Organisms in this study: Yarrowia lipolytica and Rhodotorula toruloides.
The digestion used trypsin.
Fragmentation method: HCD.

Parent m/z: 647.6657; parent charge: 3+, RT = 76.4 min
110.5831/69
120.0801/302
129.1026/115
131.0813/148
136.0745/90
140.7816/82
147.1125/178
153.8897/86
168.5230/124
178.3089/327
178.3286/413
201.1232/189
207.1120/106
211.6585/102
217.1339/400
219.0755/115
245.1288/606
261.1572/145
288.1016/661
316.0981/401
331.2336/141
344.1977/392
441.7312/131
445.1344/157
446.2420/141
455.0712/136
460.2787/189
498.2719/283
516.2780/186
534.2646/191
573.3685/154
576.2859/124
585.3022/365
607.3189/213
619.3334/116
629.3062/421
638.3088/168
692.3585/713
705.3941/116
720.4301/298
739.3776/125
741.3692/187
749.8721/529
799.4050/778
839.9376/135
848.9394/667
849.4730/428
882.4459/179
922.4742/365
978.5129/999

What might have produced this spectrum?
* PFVVDGPSFIHNALADNK (confidence 0.99)

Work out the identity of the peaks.
147.1125 = y1 | 261.1572 = y2 | 131.0813 = y2++ | 882.4459 = y8 | 441.7312 = y8++ | 498.2719 = y9++ | 692.3585 = y13++ | 749.8721 = y14++ | 848.9394 = y16++ | 922.4742 = y17++ | 245.1288 = b2 | 344.1977 = b3 | 799.4050 = b8 | 129.1026 = y1-H2O | 978.5129 = y9-NH3 | 839.9376 = y16-H2O++ | 739.3776 = b14-NH3++ | 217.1339 = a2 | 120.0801 = immonium F

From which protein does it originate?
Adenylosuccinate synthetase (Rt10032_c03g1570, A0A511KAZ7, Rhodotorula toruloides), residues 218 to 235.